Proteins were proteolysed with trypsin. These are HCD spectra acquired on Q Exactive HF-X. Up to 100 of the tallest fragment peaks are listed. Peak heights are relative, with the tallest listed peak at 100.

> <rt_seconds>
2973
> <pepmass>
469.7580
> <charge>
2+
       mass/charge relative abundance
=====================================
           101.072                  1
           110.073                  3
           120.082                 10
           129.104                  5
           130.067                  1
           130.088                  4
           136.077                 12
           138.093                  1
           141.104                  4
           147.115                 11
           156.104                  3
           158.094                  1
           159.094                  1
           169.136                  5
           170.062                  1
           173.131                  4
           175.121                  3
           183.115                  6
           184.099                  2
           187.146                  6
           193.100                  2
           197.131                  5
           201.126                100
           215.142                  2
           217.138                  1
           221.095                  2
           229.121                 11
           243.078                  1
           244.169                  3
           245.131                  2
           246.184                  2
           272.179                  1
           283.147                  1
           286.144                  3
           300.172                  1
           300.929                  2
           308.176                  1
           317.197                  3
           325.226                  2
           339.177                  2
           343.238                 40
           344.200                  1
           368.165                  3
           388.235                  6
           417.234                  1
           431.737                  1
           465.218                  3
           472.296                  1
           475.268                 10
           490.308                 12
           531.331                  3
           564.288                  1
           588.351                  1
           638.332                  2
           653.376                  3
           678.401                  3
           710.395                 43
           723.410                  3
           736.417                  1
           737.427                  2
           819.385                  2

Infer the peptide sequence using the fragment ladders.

The precursor ion (m/z 469.7580, charge 2+) has a neutral mass of 937.501 Da.

y series, reading in from the C-terminus, initial value water plus a proton (19.018):
y1 147.115: +128.097 = K
y2 246.184: +99.069 = V
y3 343.238: +97.054 = P
y4 490.308: +147.070 = F
y5 653.376: +163.068 = Y
y6 710.395: +57.019 = G
MH+ exceeds the last y ion by 228.11, corresponding to possibly D + L/I, or E + V

Stepping through the b ions from the N-terminus, beginning from a proton (1.007):
b2 229.121: +228.114 = possibly D + L/I, or E + V
b3 286.144: +57.023 = G

So far the sequence reads <gap 228.114>GYFPVK, with masses in place of the unread parts.

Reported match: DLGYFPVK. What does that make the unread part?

DL accounts for the 228.114 gap (calc. 228.111).
Its calculated mass is 937.491 Da, and the precursor gives 937.501.

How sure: 99%
Ion assignments: a2 (201.126), y6 (710.395), y3 (343.238), y4 (490.308), imm Y (136.077), b2 (229.121), y1 (147.115), imm F (120.082), y1-H2O (129.104), internal PV (197.131), internal PV-CO (169.136), y1-NH3 (130.088), b3 (286.144), internal GYFP (465.218), internal GYF (368.165), y5 (653.376), y2 (246.184), internal GY (221.095), y3-H2O (325.226), internal GY-CO (193.100), internal FP (245.131), y4-H2O (472.296), internal FPV (344.200), internal FP-CO (217.138)
Another precursor seems to contribute: GIHSFYNLSAAAR, 3+, precursor 469.58. Ions: y1 (175.121), b3 (308.176), y3 (317.197), y4 (388.235), y5 (475.268), y6 (588.351), b7 (819.385)